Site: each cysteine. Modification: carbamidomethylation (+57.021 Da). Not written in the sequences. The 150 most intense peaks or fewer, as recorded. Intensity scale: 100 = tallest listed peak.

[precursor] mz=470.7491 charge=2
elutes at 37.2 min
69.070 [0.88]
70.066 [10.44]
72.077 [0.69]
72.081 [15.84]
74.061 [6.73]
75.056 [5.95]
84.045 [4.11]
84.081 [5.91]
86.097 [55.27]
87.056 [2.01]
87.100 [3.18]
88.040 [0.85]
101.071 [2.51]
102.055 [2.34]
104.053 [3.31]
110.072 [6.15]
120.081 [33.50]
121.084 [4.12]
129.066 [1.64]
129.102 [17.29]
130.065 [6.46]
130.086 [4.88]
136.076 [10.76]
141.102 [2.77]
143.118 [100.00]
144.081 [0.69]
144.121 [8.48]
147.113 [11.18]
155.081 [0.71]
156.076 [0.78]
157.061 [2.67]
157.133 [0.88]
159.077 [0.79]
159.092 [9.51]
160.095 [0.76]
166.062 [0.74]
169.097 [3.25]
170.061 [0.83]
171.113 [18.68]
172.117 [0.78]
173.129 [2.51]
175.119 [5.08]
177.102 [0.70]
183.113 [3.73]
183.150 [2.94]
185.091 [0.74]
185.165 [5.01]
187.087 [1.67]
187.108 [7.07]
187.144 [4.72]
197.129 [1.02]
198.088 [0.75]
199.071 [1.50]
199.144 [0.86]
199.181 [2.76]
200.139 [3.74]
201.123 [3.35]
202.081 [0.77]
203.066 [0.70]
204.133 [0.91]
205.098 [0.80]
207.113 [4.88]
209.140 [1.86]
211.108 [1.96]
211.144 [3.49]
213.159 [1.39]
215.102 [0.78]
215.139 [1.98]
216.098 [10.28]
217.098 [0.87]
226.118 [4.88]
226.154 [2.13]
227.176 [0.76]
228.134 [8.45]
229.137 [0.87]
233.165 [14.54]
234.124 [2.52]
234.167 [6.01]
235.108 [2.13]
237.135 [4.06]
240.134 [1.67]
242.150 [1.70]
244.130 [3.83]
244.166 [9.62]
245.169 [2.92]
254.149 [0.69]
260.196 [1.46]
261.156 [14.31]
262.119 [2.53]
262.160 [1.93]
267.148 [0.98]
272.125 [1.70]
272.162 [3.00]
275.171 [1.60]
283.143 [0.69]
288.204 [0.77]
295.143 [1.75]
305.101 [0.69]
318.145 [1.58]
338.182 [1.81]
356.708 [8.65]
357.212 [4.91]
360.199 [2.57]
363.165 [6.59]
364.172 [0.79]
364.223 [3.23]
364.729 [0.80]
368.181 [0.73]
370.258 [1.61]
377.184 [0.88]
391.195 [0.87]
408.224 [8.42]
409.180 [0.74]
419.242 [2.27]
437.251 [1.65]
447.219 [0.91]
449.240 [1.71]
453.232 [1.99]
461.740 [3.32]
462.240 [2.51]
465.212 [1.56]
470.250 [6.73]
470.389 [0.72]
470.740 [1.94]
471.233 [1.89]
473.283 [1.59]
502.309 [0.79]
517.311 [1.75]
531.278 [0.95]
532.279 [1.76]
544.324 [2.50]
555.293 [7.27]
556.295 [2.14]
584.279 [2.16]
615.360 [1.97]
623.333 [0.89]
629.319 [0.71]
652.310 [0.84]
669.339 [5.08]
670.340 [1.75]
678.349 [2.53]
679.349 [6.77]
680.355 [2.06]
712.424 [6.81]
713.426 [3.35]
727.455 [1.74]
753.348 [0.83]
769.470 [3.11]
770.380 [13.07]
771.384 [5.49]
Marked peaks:
- y1 +K, 147.113
- y2 +N, 261.156
- y3 +F, 408.224
- y4 +F, 555.293
- y5 +N, 669.339
- y6 +T, 770.380
- b2 +GI, 171.113
- b3 +T, 272.162
- y1-H2O, 129.102
- y1-NH3, 130.086
- y2-NH3, 244.130
- y3-NH3, 391.195
- y5-NH3, 652.310
- y6-NH3 2+, 377.184
- b3-H2O, 254.149
- a2, 143.118
- a3, 244.166
- precursor-H2O 2+, 461.740
- int IT-CO, 187.144
- int IT-H2O, 197.129
- int TN-H2O, 198.088
- int IT, 215.139
- int TN, 216.098
- int NF-CO, 234.124
- int NF, 262.119
- int FF-CO, 267.148
- int FF, 295.143
- int TNF, 363.165
- imm(T), 74.061
- imm(K-NH3), 84.081
- imm(L/I), 86.097
- imm(N), 87.056
- imm(F), 120.081
- imm(L/I) isotope, 87.100
- imm(F) isotope, 121.084
- a2 isotope, 144.121
- b2 isotope, 172.117
- a3 isotope, 245.169
- y2 isotope, 262.160
- int TNF isotope, 364.172
- precursor-H2O 2+ isotope, 462.240
- y4 isotope, 556.295
- y5 isotope, 670.340
- y6 isotope, 771.384
Assignment: GITNFFNK
Match confidence: 0.99
Mods: none | Monoisotopic mass: 939.4814 Da | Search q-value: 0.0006 | From protein: Calpain catalytic domain-containing protein (PSYICH_LOCUS6210, A0A9P0CW65) | Residues: 865-872 | Species: Psylliodes chrysocephalus

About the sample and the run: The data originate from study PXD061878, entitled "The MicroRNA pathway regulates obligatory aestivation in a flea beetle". Organism: Psylliodes chrysocephalus. Experimental condition: material: whole body, adult females (pool of 4). The sample was digested using trypsin. Instrument = Q Exactive; fragmentation = HCD.